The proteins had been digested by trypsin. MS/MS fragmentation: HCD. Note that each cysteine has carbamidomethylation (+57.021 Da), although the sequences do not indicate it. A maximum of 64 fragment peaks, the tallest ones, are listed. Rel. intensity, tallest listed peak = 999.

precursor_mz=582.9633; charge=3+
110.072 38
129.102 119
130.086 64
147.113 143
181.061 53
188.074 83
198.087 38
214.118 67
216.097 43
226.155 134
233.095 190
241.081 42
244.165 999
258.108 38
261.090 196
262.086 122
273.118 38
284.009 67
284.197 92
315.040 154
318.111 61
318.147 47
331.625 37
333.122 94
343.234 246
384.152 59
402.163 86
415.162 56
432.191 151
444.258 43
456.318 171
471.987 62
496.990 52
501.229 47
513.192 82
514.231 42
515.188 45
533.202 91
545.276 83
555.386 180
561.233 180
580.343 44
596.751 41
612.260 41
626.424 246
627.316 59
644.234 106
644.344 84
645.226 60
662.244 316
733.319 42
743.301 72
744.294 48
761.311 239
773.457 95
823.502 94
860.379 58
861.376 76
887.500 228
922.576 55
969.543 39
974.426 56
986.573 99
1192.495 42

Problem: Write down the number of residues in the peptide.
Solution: It contains 16 residues.

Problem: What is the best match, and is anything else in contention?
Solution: MEGSQEVVNM(ox)AVIVPK, probability 0.99

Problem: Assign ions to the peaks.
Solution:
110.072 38 ?
129.102 119 y1-18
130.086 64 y1-17
147.113 143 y1
181.061 53 ?
188.074 83 ?
198.087 38 internal SQ-18
214.118 67 internal VN
216.097 43 internal SQ
226.155 134 y2-18
233.095 190 a2
241.081 42 ?
244.165 999 y2
258.108 38 internal QE
261.090 196 b2
262.086 122 internal NM(ox)
273.118 38 internal GSQ
284.009 67 ?
284.197 92 internal AVI
315.040 154 ?
318.111 61 b3
318.147 47 internal M(ox)AV
331.625 37 ?
333.122 94 internal NM(ox)A
343.234 246 y3
384.152 59 ?
402.163 86 internal EGSQ
415.162 56 ?
432.191 151 internal VNM(ox)A
444.258 43 y8(2+)
456.318 171 y4
471.987 62 ?
496.990 52 ?
501.229 47 ?
513.192 82 ?
514.231 42 ?
515.188 45 b5-18
533.202 91 b5
545.276 83 ?
555.386 180 y5
561.233 180 ?
580.343 44 ?
596.751 41 ?
612.260 41 ?
626.424 246 y6
627.316 59 ?
644.234 106 b6-18
644.344 84 ?
645.226 60 ?
662.244 316 b6
733.319 42 a7
743.301 72 b7-18
744.294 48 ?
761.311 239 b7
773.457 95 y7
823.502 94 y8-64
860.379 58 b8
861.376 76 ?
887.500 228 y8
922.576 55 y9-64
969.543 39 y9-17
974.426 56 b9
986.573 99 y9
1192.495 42 b11

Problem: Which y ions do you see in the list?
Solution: y1, y2, y3, y4, y5, y6, y7, y8 and y9.

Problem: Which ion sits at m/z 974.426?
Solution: m/z 974.426, ion b9, the first 9 residues (MEGSQEVVN), charge 1+.

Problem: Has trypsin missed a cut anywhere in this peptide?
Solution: Count: 0.

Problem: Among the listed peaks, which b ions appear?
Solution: b2, b3, b5, b6, b7, b8, b9 and b11.